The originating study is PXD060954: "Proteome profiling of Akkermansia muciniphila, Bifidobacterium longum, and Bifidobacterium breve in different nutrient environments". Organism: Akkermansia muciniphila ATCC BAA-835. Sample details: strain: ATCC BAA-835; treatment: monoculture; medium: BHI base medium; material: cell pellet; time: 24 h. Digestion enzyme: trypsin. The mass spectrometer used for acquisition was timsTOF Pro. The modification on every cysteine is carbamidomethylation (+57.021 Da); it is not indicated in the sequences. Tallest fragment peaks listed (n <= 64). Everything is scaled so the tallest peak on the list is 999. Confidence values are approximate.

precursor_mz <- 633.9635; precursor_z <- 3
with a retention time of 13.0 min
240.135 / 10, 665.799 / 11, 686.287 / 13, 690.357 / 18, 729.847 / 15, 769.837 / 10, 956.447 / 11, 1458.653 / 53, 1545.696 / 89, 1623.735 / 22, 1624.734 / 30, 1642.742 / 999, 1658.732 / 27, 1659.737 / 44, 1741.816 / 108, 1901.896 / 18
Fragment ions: y15 at 1642.742, y16 at 1741.816, y14 at 1545.696, y13 at 1458.653, y15-H2O at 1624.734, y5 at 690.357, y13^2 at 729.847, y7 at 956.447, y11^2 at 665.799, b3-H2O at 240.135
Putative peptide: ASVPSGASTGEHEAW(ox)ELR (confidence 35%)
Neutral mass: 1898.869 Da